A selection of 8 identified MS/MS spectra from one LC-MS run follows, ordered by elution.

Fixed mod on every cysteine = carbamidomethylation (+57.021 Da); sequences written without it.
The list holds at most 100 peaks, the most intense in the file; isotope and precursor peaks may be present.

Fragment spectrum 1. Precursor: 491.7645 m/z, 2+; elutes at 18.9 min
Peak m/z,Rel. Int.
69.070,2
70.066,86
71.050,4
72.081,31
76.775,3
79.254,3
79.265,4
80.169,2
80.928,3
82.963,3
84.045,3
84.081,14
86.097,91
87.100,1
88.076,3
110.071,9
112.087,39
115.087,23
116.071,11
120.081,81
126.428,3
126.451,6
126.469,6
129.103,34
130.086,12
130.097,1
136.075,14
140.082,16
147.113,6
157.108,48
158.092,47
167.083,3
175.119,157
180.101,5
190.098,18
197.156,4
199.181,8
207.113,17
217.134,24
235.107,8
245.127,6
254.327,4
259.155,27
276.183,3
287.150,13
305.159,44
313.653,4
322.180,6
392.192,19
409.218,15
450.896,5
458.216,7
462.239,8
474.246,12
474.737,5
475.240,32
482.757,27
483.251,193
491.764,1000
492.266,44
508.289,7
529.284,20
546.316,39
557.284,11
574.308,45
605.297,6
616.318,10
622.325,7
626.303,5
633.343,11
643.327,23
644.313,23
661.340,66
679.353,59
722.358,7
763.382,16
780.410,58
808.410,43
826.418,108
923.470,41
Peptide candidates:
* RFGNVSFR	very high
Chemical formula: C44H67N15O11
Calculated monoisotopic mass: 981.5144 Da
Bonds covered: 7 of 7
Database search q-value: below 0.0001
Protein's organism: Sordaria macrospora
Peaks accounted for: 72.081 is immonium V, 112.087 is immonium R-NH3, 120.081 is immonium F, 157.108 is y1-H2O+, 158.092 is y1-NH3+, 175.119 is y1+, 207.113 is internal SF-CO, 235.107 is internal SF, 276.183 is a2+, 287.150 is b2-NH3+, 305.159 is y2-NH3+, 392.192 is y3-NH3+, 409.218 is y3+, 458.216 is b4-NH3+, 475.240 is b4+, 482.757 is p-H2O++, 483.251 is p-NH3++, 491.764 is p++, 492.266 is p++ iso1, 508.289 is y4+, 546.316 is a5+, 557.284 is b5-NH3+, 574.308 is b5+, 605.297 is y5-NH3+, 622.325 is y5+, 633.343 is a6+, 643.327 is b6-H2O+, 644.313 is b6-NH3+, 661.340 is b6+, 679.353 is y6+, 780.410 is a7+, 808.410 is b7+, 826.418 is y7+

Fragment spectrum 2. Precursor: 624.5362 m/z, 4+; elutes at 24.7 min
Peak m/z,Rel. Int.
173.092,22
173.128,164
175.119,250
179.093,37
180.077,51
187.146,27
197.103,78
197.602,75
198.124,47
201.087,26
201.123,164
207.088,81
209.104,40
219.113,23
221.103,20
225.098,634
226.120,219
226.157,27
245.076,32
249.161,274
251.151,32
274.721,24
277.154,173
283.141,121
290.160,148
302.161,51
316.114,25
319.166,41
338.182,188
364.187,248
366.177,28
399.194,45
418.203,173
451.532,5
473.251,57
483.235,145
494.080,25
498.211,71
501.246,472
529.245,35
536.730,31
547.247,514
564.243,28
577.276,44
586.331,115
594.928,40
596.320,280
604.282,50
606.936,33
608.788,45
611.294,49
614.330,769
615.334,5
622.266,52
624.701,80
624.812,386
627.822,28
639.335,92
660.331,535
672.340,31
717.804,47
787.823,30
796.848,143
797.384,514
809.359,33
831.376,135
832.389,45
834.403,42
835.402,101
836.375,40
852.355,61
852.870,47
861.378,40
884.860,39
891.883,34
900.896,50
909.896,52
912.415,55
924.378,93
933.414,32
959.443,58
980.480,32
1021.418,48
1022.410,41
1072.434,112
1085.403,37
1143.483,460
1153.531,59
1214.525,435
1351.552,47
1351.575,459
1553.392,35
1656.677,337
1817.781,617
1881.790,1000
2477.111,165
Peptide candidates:
* HSIYLPQGTM[Oxidation]HAACDHLENER	very high
Chemical formula: C104H159N33O35S2
Calculated monoisotopic mass: 2494.1118 Da
Bonds covered: 15 of 20
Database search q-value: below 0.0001
Protein's organism: Sordaria macrospora
Peaks accounted for: 173.128 is internal SI-CO, 175.119 is y1+, 197.103 is a2+, 198.124 is internal PQ-CO, 201.123 is internal SI, 207.088 is b2-H2O+, 209.104 is internal HA, 225.098 is b2+, 226.120 is internal PQ, 249.161 is internal IY-CO, 251.151 is internal HL, 277.154 is internal IY, 283.141 is internal PQG, 338.182 is b3+, 364.187 is internal SIY, 366.177 is internal DHL, 399.194 is y6++, 418.203 is y3+, 473.251 is a4+, 483.235 is b4-H2O+, 501.246 is b4+, 536.730 is y8++, 547.247 is y4+, 586.331 is a5+, 596.320 is b5-H2O+, 614.330 is b5+, 615.334 is b5+ iso1, 660.331 is y5+, 797.384 is y6+, 909.896 is b16-NH3++, 912.415 is y7+, 980.480 is b9-NH3+, 1072.434 is y8+, 1143.483 is y9+, 1214.525 is y10+, 1351.575 is y11+, 1656.677 is y14+, 1817.781 is b16-H2O+, 1881.790 is y16+

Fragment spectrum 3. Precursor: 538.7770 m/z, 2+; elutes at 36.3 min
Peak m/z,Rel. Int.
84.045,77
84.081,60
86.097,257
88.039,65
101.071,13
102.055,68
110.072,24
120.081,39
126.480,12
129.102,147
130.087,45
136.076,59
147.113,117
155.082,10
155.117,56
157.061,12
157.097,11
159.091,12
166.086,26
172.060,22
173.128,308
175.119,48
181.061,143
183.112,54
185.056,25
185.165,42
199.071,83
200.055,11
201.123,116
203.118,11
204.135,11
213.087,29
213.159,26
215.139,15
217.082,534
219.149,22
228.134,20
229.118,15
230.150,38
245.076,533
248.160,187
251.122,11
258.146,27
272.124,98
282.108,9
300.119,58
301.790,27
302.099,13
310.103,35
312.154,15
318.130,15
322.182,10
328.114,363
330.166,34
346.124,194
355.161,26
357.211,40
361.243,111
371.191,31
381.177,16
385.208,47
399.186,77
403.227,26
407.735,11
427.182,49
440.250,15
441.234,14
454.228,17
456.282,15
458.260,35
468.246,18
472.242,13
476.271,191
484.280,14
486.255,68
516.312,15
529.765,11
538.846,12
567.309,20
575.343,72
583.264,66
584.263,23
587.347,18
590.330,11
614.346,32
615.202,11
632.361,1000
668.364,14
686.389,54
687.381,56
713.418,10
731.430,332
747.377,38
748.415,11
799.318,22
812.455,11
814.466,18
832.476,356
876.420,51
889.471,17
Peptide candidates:
* DETVGVDLTK	very high
Chemical formula: C45H77N11O19
Calculated monoisotopic mass: 1075.5397 Da
Bonds covered: 8 of 9
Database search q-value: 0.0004
Protein's organism: Sordaria macrospora
Peaks accounted for: 84.045 is immonium E-H2O, 84.081 is immonium K-NH3, 86.097 is immonium L/I, 88.039 is a1+, 102.055 is immonium E, 129.102 is y1-H2O+, 130.087 is y1-NH3+, 147.113 is y1+, 157.097 is internal VG, 215.139 is internal LT, 217.082 is a2+, 229.118 is internal DL, 230.150 is y2-H2O+, 245.076 is b2+, 248.160 is y2+, 258.146 is internal TVG, 272.124 is internal GVD, 318.130 is a3+, 328.114 is b3-H2O+, 346.124 is b3+, 357.211 is y7-H2O++, 361.243 is y3+, 371.191 is internal VGVD, 385.208 is internal GVDL, 407.735 is y8-H2O++, 427.182 is b4-H2O+, 458.260 is y4-H2O+, 476.271 is y4+, 575.343 is y5+, 614.346 is y6-H2O+, 632.361 is y6+, 713.418 is y7-H2O+, 731.430 is y7+, 814.466 is y8-H2O+, 832.476 is y8+
Probable second peptide in the scan: SIECAIIDR/2 at m/z 538.77, with 175.119 is y1+, 201.123 is b2+, 330.166 is b3+, 403.227 is y3+, 516.312 is y4+, 587.347 is y5+, 747.377 is y6+, 876.420 is y7+

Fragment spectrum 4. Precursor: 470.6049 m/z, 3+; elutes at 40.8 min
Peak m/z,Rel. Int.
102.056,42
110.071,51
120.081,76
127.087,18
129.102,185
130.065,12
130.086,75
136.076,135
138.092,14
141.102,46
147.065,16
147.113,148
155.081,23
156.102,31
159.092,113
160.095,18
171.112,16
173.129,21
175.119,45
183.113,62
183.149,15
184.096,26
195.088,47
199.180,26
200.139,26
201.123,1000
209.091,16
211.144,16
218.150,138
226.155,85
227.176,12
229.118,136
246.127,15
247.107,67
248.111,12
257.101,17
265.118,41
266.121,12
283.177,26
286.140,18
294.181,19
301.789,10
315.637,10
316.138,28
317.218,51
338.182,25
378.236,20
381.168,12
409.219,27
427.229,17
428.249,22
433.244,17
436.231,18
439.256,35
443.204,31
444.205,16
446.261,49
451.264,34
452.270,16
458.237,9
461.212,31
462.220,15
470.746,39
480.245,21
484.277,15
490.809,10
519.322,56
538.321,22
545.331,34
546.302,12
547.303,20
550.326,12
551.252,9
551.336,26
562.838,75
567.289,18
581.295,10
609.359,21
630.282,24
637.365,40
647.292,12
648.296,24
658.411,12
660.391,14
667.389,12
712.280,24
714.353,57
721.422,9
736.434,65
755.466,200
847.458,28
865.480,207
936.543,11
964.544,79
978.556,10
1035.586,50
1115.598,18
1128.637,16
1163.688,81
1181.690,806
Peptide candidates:
* DLGSGPKPLVEVAK	very high
Chemical formula: C63H108N16O20
Calculated monoisotopic mass: 1408.7926 Da
Bonds covered: 11 of 13
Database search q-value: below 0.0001
Protein's organism: Sordaria macrospora
Peaks accounted for: 102.056 is immonium E, 127.087 is internal GP-CO, 129.102 is y1-H2O+, 130.086 is y1-NH3+, 147.113 is y1+, 155.081 is internal GP, 171.112 is internal LG, 183.149 is internal PL-CO, 200.139 is y2-H2O+, 201.123 is a2+, 211.144 is internal PL, 218.150 is y2+, 226.155 is internal PK, 229.118 is b2+, 283.177 is internal GPK, 286.140 is b3+, 317.218 is y3+, 378.236 is y7++, 428.249 is y4-H2O+, 433.244 is b9++, 439.256 is internal PLVE, 446.261 is y4+, 490.809 is y9++, 519.322 is y10++, 538.321 is internal PLVEV, 545.331 is y5+, 547.303 is b11++, 562.838 is y11++, 609.359 is internal PLVEVA, 658.411 is y6+, 755.466 is y7+, 847.458 is b9-H2O+, 865.480 is b9+, 964.544 is b10+, 1163.688 is y12-H2O+, 1181.690 is y12+

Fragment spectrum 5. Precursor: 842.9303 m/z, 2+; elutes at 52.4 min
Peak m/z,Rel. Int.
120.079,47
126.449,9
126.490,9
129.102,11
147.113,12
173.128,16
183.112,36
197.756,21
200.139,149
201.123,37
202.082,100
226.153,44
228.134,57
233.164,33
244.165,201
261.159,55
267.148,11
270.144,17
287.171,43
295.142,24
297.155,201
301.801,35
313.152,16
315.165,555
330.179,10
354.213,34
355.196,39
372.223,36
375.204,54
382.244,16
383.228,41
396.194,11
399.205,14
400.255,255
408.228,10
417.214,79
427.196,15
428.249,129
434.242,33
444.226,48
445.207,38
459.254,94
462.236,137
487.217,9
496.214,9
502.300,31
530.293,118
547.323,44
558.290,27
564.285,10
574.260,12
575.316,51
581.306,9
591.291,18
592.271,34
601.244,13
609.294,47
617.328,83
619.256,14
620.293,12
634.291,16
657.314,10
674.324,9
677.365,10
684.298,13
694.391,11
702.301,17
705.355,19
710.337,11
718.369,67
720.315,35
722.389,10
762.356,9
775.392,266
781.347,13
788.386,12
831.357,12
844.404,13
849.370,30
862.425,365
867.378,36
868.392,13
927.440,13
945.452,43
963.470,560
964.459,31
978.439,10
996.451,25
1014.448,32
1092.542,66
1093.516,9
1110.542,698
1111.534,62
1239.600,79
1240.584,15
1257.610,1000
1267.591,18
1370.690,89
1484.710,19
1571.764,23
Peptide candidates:
* ISNIFFTSGTSASQPK	very high
Chemical formula: C75H117N19O25
Calculated monoisotopic mass: 1683.8468 Da
Bonds covered: 15 of 15
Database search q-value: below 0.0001
Protein's organism: Sordaria macrospora
Peaks accounted for: 120.079 is immonium F, 129.102 is y1-H2O+, 147.113 is y1+, 173.128 is a2+, 183.112 is b2-H2O+, 200.139 is internal NI-CO, 201.123 is b2+, 202.082 is internal SN, 226.153 is y2-H2O+, 228.134 is internal NI, 233.164 is internal IF-CO, 244.165 is y2+, 261.159 is internal IF, 267.148 is internal FF-CO, 287.171 is a3+, 295.142 is internal FF, 297.155 is b3-H2O+, 313.152 is internal SQP, 315.165 is b3+, 354.213 is y3-H2O+, 355.196 is y3-NH3+, 372.223 is y3+, 375.204 is internal NIF, 396.194 is internal FFT, 400.255 is a4+, 408.228 is internal IFF, 428.249 is b4+, 459.254 is y4+, 462.236 is internal SNIF, 530.293 is y5+, 547.323 is a5+, 558.290 is b5-NH3+, 575.316 is b5+, 617.328 is y6+, 694.391 is a6+, 705.355 is b6-NH3+, 718.369 is y7+, 722.389 is b6+, 775.392 is y8+, 862.425 is y9+, 945.452 is y10-H2O+, 963.470 is y10+, 1093.516 is y11-NH3+, 1110.542 is y11+, 1239.600 is y12-H2O+, 1240.584 is y12-NH3+, 1257.610 is y12+, 1370.690 is y13+, 1571.764 is y15+

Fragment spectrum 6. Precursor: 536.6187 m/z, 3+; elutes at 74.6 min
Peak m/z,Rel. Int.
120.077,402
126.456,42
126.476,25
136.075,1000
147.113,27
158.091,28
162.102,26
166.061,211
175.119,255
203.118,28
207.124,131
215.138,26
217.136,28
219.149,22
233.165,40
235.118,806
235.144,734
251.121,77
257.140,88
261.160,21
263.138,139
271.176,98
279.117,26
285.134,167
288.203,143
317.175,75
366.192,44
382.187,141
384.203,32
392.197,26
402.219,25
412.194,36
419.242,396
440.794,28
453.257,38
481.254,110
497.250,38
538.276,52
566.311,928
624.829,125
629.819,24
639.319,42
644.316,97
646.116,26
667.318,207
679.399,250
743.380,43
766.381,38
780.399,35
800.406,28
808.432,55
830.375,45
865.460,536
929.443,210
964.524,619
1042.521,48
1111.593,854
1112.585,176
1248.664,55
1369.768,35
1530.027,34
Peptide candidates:
* VYPHFVGEIFMLR	very high
Chemical formula: C78H114N18O17S
Calculated monoisotopic mass: 1606.8330 Da
Bonds covered: 11 of 12
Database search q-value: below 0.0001
Protein's organism: Sordaria macrospora
Peaks accounted for: 136.075 is immonium Y, 158.091 is y1-NH3+, 175.119 is y1+, 207.124 is internal PH-CO, 233.165 is internal IF-CO, 235.118 is internal PH, 235.144 is a2+, 251.121 is internal FM-CO, 257.140 is internal HF-CO, 261.160 is internal IF, 263.138 is b2+, 271.176 is y2-NH3+, 279.117 is internal FM, 285.134 is internal HF, 288.203 is y2+, 382.187 is internal PHF, 384.203 is internal HFV, 392.197 is internal IFM, 402.219 is y3-NH3+, 419.242 is y3+, 481.254 is internal PHFV, 497.250 is b4+, 538.276 is internal PHFVG, 566.311 is y4+, 624.829 is y10++, 644.316 is b5+, 667.318 is internal PHFVGE, 679.399 is y5+, 743.380 is b6+, 800.406 is b7+, 808.432 is y6+, 865.460 is y7+, 929.443 is b8+, 964.524 is y8+, 1042.521 is b9+, 1111.593 is y9+, 1248.664 is y10+

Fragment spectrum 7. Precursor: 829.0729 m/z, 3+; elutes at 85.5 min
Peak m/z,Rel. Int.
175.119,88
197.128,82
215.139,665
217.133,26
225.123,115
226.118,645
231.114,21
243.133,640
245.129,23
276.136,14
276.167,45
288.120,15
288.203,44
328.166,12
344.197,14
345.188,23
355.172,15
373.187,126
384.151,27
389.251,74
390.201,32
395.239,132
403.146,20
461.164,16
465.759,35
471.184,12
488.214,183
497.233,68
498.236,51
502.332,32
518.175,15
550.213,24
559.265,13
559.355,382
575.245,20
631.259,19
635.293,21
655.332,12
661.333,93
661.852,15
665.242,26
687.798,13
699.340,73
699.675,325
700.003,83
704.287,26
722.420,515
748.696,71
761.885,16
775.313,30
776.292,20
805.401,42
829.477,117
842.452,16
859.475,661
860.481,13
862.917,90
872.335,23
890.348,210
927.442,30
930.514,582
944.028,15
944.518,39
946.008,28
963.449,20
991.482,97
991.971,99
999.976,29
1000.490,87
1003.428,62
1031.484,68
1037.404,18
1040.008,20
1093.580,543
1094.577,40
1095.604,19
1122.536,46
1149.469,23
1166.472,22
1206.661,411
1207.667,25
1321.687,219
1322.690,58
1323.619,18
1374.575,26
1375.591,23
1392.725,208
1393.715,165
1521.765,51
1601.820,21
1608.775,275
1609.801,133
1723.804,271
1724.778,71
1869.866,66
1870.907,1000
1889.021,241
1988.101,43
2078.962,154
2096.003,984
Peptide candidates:
* ELFPQFDSEADLYAHYGLLTR	very high
Chemical formula: C115H165N27O35
Calculated monoisotopic mass: 2484.1961 Da
Bonds covered: 18 of 20
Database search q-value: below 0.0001
Protein's organism: Sordaria macrospora
Peaks accounted for: 175.119 is y1+, 215.139 is a2+, 217.133 is internal FP-CO, 225.123 is b2-H2O+, 226.118 is internal PQ, 243.133 is b2+, 245.129 is internal FP, 276.136 is internal QF, 276.167 is y2+, 288.120 is internal SEA, 373.187 is internal FPQ, 389.251 is y3+, 390.201 is b3+, 403.146 is internal DSEA, 465.759 is y8++, 488.214 is internal PQFD, 502.332 is y4+, 559.355 is y5+, 575.245 is internal PQFDS, 699.340 is y18+++, 704.287 is internal PQFDSE, 722.420 is y6+, 842.452 is y7-NH3+, 859.475 is y7+, 860.481 is y7+ iso1, 927.442 is y16-NH3++, 930.514 is y8+, 999.976 is y17++, 1093.580 is y9+, 1094.577 is y9+ iso1, 1206.661 is y10+, 1207.667 is y10+ iso1, 1321.687 is y11+, 1322.690 is y11+ iso1, 1392.725 is y12+, 1521.765 is y13+, 1723.804 is y15+, 1870.907 is y16+, 2078.962 is b18-H2O+, 2096.003 is y18+

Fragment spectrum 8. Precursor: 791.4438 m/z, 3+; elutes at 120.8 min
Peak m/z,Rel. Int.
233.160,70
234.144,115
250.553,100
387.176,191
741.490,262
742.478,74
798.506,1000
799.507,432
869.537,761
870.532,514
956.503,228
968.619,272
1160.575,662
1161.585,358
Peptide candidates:
* FLVGEEVTVADIMVAGPLILASK	high
Chemical formula: C109H182N24O32S
Calculated monoisotopic mass: 2371.3073 Da
Bonds covered: 6 of 22
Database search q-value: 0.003
Protein's organism: Sordaria macrospora
Peaks accounted for: 233.160 is a2+, 234.144 is y2+, 741.490 is y7+, 798.506 is y8+, 799.507 is y8+ iso1, 869.537 is y9+, 956.503 is b9-H2O+, 968.619 is y10+, 1160.575 is b11+, 1161.585 is b11+ iso1

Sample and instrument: Material from Sordaria macrospora was analysed. The proteins underwent trypsin digestion.